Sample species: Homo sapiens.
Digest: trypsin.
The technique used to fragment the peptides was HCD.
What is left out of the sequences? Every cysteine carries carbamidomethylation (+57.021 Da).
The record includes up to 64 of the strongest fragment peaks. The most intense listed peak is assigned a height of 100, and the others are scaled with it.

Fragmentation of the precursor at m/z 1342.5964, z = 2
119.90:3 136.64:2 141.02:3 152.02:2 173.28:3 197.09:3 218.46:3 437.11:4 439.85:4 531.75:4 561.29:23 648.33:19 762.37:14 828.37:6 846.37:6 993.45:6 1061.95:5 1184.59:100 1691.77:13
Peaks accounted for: 561.29 -> y5; 648.33 -> y6 +S; 762.37 -> y7 +N; 1184.59 -> y11; 1691.77 -> y16; 846.37 -> b8; 993.45 -> b9 +F; 828.37 -> b8-H2O
Candidate: SGVDQMDLFGDM(ox)STPPDLNSPTESK - highly likely
Mods: oxidation on M12; Monoisotopic mass: 2683.1629 Da; Mass error: +5.7 ppm; Intensity explained: 85%; Species: Homo sapiens; Order not shown by the fragments: S1-L8, G10-T14, P15-L18, P21-K25